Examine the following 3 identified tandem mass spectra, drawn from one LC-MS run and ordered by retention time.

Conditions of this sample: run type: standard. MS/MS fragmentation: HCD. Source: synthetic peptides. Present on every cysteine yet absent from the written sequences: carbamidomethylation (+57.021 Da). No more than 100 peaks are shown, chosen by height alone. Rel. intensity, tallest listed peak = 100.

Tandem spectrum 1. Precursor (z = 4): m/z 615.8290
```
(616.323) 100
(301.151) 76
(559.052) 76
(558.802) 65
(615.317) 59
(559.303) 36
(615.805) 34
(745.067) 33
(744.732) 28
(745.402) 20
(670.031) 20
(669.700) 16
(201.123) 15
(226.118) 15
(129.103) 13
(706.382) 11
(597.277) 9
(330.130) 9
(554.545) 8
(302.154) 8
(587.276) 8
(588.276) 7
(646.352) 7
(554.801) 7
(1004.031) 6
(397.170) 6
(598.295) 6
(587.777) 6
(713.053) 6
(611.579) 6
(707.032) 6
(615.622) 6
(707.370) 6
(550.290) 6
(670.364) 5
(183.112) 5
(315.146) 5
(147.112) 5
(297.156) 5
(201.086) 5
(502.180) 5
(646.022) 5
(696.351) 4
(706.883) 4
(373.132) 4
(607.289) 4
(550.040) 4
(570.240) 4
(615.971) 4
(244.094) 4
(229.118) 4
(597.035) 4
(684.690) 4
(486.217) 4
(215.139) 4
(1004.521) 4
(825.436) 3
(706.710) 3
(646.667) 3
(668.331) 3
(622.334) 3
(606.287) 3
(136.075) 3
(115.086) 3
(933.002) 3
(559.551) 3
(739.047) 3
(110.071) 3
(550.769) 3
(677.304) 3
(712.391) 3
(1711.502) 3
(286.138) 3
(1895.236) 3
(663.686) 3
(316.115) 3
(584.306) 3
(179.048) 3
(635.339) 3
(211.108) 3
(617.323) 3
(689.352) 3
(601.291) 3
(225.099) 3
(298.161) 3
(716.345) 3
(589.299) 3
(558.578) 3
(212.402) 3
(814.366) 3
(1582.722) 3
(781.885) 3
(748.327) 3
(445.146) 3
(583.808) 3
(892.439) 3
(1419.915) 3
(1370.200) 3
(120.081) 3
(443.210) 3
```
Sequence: EVPQAASKTHGLLQASRPQAQDK
ID confidence: 0.90
Modified residues: none; Bonds covered: 9 of 22
Fragment annotation:
* 110.071 = immonium H
* 129.103 = y1-H2O
* 147.112 = y1
* 201.123 = a2
* 211.108 = b2-H2O
* 229.118 = b2
* 558.802 = y21++++
* 559.052 = y21++++ M+1
* 559.303 = y21++++ M+2
* 559.551 = y21++++ M+3
* 589.299 = y5
* 611.579 = precursor-NH3++++
* 622.334 = y17+++
* 646.022 = y18+++
* 646.352 = y18+++ M+1
* 668.331 = y6-H2O
* 669.700 = y19+++
* 670.031 = y19+++ M+1
* 670.364 = y19+++ M+2
* 706.382 = y13++
* 706.883 = y13++ M+1
* 712.391 = y20+++
* 744.732 = y21+++
* 745.067 = y21+++ M+1
* 745.402 = y21+++ M+2
* 825.436 = y15++
* 933.002 = y17++
* 1004.031 = y19++

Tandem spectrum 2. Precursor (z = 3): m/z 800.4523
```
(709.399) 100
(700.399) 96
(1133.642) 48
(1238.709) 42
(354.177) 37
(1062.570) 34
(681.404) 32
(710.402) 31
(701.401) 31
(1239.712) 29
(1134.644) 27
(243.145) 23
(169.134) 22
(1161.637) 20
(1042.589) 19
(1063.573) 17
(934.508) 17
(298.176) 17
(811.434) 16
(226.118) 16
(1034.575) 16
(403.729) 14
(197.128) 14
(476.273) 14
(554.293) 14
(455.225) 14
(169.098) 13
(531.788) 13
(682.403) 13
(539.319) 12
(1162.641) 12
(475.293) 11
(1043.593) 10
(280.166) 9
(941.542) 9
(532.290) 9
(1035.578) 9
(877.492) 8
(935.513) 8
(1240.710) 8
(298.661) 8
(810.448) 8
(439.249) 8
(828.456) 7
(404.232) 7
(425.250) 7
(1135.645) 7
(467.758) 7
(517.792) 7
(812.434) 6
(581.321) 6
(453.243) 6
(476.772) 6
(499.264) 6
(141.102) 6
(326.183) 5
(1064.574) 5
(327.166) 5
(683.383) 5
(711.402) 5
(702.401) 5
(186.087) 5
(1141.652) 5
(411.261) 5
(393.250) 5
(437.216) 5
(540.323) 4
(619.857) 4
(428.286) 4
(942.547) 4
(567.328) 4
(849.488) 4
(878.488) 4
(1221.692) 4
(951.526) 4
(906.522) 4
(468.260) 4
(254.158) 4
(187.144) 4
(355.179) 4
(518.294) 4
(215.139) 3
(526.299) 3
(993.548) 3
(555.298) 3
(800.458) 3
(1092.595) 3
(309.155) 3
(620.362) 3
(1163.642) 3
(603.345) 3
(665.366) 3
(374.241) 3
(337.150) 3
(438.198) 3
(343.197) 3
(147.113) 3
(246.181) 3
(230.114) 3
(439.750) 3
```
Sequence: PRGTSPLPAGQVPVTLQPQTQVK
ID confidence: 0.99
Modified residues: none; Bonds covered: 19 of 22
Fragment annotation:
* 141.102 = int(PA-CO)
* 147.113 = y1
* 169.098 = int(PA)
* 169.134 = int(VP-CO)
* 186.087 = int(GQ)
* 187.144 = int(TL-CO)
* 197.128 = int(VP)
* 215.139 = int(TL)
* 226.118 = int(QP)
* 230.114 = int(QT)
* 246.181 = y2
* 254.158 = b2
* 280.166 = int(SPL-H2O)
* 298.176 = int(SPL)
* 298.661 = b6++
* 309.155 = int(PQT-H2O)
* 327.166 = int(PQT)
* 343.197 = int(TLQ)
* 354.177 = int(QPQ)
* 355.179 = int(QPQ) M+1
* 374.241 = y3
* 403.729 = b8++
* 404.232 = b8++ M+1
* 411.261 = int(PVTL)
* 439.249 = b9++
* 439.750 = b9++ M+1
* 453.243 = int(PAGQV)
* 455.225 = int(QPQT)
* 467.758 = b10++
* 468.260 = b10++ M+1
* 475.293 = y4
* 499.264 = b5
* 531.788 = b11++
* 532.290 = b11++ M+1
* 539.319 = int(PVTLQ)
* 540.323 = int(PVTLQ) M+1
* 554.293 = int(PQTQV)
* 555.298 = int(PQTQV) M+1
* 581.321 = b12++
* 603.345 = y5
* 619.857 = y11++
* 620.362 = y11++ M+1
* 681.404 = a7
* 682.403 = a7 M+1
* 700.399 = y6
* 701.401 = y6 M+1
* 702.401 = y6 M+2
* 709.399 = b7
* 710.402 = b7 M+1
* 711.402 = b7 M+2
* 810.448 = y7-H2O
* 811.434 = y7-NH3
* 812.434 = y7-NH3 M+1
* 828.456 = y7
* 849.488 = a9
* 877.492 = b9
* 878.488 = b9 M+1
* 934.508 = b10
* 935.513 = b10 M+1
* 941.542 = y8
* 942.547 = y8 M+1
* 1034.575 = a11
* 1035.578 = a11 M+1
* 1042.589 = y9
* 1043.593 = y9 M+1
* 1062.570 = b11
* 1063.573 = b11 M+1
* 1064.574 = b11 M+2
* 1133.642 = a12
* 1134.644 = a12 M+1
* 1135.645 = a12 M+2
* 1141.652 = y10
* 1161.637 = b12
* 1162.641 = b12 M+1
* 1163.642 = b12 M+2
* 1221.692 = y11-NH3
* 1238.709 = y11
* 1239.712 = y11 M+1
* 1240.710 = y11 M+2

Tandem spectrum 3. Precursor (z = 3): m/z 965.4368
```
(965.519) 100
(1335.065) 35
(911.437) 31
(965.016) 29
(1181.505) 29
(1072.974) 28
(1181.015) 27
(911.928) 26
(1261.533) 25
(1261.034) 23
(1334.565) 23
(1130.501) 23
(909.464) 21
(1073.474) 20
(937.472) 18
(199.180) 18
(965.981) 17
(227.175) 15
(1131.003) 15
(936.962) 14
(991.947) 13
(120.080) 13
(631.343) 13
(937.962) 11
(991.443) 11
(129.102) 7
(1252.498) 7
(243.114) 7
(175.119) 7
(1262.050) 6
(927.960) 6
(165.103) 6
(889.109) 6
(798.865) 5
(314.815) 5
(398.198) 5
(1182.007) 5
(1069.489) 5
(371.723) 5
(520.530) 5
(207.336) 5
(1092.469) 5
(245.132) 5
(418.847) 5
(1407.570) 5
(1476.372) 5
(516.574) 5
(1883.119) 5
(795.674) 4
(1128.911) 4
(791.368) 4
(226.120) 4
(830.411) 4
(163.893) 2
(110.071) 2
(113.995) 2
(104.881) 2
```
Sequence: ILFCTDYCPQCGNRSLYDLEVDR
ID confidence: 0.90
Modified residues: only the fixed ones; Bonds covered: 10 of 22
Fragment annotation:
* 120.080 = immonium F
* 175.119 = y1
* 199.180 = a2
* 226.120 = int(PQ)
* 227.175 = b2
* 631.343 = y5
* 798.865 = y13++
* 911.437 = y15++
* 991.443 = y16++
* 991.947 = y16++ M+1
* 1072.974 = y17++
* 1073.474 = y17++ M+1
* 1130.501 = y18++
* 1131.003 = y18++ M+1
* 1181.015 = y19++
* 1252.498 = y20-NH3++
* 1261.034 = y20++
* 1261.533 = y20++ M+1
* 1334.565 = y21++
* 1335.065 = y21++ M+1